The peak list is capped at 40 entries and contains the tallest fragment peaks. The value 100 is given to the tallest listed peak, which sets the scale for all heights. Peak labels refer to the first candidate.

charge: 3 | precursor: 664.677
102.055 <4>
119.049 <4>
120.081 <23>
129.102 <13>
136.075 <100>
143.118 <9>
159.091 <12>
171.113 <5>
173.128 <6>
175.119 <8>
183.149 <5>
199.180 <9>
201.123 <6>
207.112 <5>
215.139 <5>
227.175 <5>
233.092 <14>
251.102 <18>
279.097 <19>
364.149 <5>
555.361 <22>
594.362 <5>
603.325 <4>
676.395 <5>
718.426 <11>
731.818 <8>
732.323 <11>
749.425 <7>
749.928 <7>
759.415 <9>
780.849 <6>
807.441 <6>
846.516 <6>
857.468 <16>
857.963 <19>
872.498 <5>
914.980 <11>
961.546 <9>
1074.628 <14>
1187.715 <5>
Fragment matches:
m/z 136.075: immonium Y
m/z 120.081: immonium F
m/z 555.361: y5
m/z 279.097: b2
m/z 857.963: y14²⁺ iso1
m/z 251.102: a2
m/z 857.468: y14²⁺
m/z 1074.628: y9
m/z 914.980: y15²⁺
m/z 718.426: y6
m/z 143.118: internal AV-CO
m/z 199.180: internal IL-CO
m/z 961.546: y8
m/z 175.119: y1
m/z 749.928: y12²⁺ iso1
m/z 749.425: y12²⁺
m/z 846.516: y7
m/z 364.149: internal TDF
m/z 1187.715: y10
m/z 594.362: y10²⁺
m/z 227.175: internal IL
m/z 171.113: internal AV
Assignment: YDTDFYILDKYPLAVR [confident, 99%]
Modifications: none
Theoretical neutral mass: 1991.0040 Da
Intensity explained: 72%
Bonds covered: 10 of 15
Protein: Aspartate--tRNA ligase, cytoplasmic (DARS1, P14868)
Residues: 384-399
Precursor neutral mass: 1991.009 Da
Residues the ladder does not order: T3-D4, F5-Y6, P12-V15

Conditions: The sample derives from Homo sapiens. Sample details: material: FFPE prostate tissue; method: super-SILAC spike-in, SAX fractionation, Q Exactive. Peptides were produced with trypsin as the protease. Fragmentation was done with HCD.